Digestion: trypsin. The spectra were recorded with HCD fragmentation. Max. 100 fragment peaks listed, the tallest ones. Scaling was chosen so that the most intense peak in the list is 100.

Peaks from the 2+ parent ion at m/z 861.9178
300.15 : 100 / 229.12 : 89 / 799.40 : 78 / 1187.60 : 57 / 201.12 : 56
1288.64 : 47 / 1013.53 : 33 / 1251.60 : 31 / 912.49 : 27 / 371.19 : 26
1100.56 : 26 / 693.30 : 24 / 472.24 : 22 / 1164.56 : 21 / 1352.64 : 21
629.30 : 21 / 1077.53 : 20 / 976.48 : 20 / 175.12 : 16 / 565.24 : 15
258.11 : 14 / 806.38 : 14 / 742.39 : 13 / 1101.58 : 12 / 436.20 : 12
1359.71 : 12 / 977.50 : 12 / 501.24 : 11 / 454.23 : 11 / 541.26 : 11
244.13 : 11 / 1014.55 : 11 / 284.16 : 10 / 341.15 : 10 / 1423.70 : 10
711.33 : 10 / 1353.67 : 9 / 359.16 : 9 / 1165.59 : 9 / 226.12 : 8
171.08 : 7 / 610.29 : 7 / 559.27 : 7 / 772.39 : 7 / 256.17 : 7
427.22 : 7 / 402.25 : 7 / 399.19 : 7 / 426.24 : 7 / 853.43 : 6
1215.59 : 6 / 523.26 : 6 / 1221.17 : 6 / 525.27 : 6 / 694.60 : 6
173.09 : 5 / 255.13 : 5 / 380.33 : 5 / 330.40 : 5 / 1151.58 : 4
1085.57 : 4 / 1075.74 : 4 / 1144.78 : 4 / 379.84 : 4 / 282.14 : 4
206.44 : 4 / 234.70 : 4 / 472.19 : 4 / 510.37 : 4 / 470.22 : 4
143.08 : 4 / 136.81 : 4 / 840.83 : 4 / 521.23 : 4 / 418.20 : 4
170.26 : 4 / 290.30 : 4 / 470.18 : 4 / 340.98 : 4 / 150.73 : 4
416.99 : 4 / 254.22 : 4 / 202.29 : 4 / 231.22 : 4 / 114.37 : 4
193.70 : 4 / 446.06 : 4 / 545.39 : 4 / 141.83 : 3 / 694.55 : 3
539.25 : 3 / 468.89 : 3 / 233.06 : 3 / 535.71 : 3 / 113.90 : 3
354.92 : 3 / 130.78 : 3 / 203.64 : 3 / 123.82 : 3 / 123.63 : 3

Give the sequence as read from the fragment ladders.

The precursor at m/z 861.9178, charge 2+, has a neutral mass of 1721.821 Da.

Reading from the C-terminal end, the y series starts at water plus a proton (19.018):
y1 175.12: +156.10 = R
y3 436.20: +261.08 = a gap that may be C(+57.02) + T, or M(+15.99) + N (this step gives no order)
y4 565.24: +129.04 = E
y5 693.30: +128.06 = Q
y6 806.38: +113.08 = L/I
y8 976.48: +170.10 = a gap that may be A + V, or G + L/I (this step gives no order)
y9 1077.53: +101.05 = T
y10 1164.56: +87.03 = S
y11 1251.60: +87.04 = S
y12 1352.64: +101.04 = T
The last y ion falls 370.19 short of MH+, which corresponds to a gap, left open

We read the b series from the N-terminus, starting from a proton (1.007):
b2 229.12: +228.11 = a gap that may be D + L/I, or E + V, or M + P (this step gives no order)
b3 300.15: +71.03 = A
b4 371.19: +71.04 = A
b5 472.24: +101.05 = T
b6 559.27: +87.03 = S

These steps get as far as [gap 228.11]AATSST[gap 170.10]LQE[gap 261.08]R, leaving the gaps open. Mass does not tell L from I, so L stands for either.

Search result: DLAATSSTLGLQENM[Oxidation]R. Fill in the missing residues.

- DL: calculated 228.111, observed 228.11
- LG: calculated 170.106, observed 170.10
- NM[Oxidation]: calculated 261.078, observed 261.08
Whole peptide: calculated 1721.825 Da, measured 1721.821.

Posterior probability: 99%
Explained peaks: AA internal (143.08) | AT internal (173.09) | y1 (175.12) | a2 (201.12) | AAT-H2O internal (226.12) | b2 (229.12) | AAT internal (244.13) | LAA internal (256.17) | QE internal (258.11) | b3-H2O (282.14) | b3 (300.15) | b4 (371.19) | y3 (436.20) | b5-H2O (454.23) | b5 (472.24) | y4-CH4SO (501.24) | b6-H2O (541.26) | b6 (559.27) | y4 (565.24) | y5-CH4SO (629.30) | y5 (693.30) | y6-CH4SO (742.39) | y7-CH4SO (799.40) | y6 (806.38) | y8-CH4SO (912.49) | y8 (976.48) | y9-CH4SO (1013.53) | y9 (1077.53) | y10-CH4SO (1100.56) | y10 (1164.56) | y11-CH4SO (1187.60) | y11 (1251.60) | y12-CH4SO (1288.64) | y12 (1352.64)